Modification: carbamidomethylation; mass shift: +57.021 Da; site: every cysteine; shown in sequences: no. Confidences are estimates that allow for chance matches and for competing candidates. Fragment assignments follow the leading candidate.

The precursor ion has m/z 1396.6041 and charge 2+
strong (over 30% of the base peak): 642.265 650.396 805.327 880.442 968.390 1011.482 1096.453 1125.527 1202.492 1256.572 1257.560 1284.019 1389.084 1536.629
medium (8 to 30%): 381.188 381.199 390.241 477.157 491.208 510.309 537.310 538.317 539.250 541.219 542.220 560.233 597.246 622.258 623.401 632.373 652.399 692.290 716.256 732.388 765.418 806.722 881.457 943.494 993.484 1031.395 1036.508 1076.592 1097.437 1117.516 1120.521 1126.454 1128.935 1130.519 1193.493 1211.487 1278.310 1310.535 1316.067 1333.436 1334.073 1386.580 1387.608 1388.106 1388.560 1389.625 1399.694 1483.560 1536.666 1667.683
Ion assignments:
- 381.188: y3
- 390.241: b3
- 537.310: b4
- 539.250: int. YFID
- 541.219: y4
- 632.373: b5-H2O
- 642.265: y5
- 650.396: b5
- 765.418: b6
- 805.327: y6
- 880.442: b7
- 968.390: y7
- 993.484: b8-H2O
- 1011.482: b8
- 1096.453: y8
- 1125.527: b9
- 1193.493: y19-NH3^2
- 1211.487: y9
- 1256.572: b10
- 1310.535: y10
- 1387.608: parent-H2O^2
- 1388.106: parent-NH3^2
- 1536.629: y12
- 1667.683: y13
Likeliest peptide: IIYFIDDMNMPEVDQYYTCQPH (confidence 99%)
Modified residues: only the fixed ones | Formula: C125H178N28O39S3 | Calculated mass: 2791.1968 Da | Mass error: -1.1 ppm | Explained intensity: 53% | Backbone bonds with an ion: 16 of 21 | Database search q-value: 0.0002 | Observed mass: 2791.194 Da | Termini: one end was not made by the enzyme

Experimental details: The sample under study is from Adineta vaga. Experimental condition: material: whole animal soluble protein extract. Digestion protease: trypsin. Instrument of acquisition: timsTOF Pro.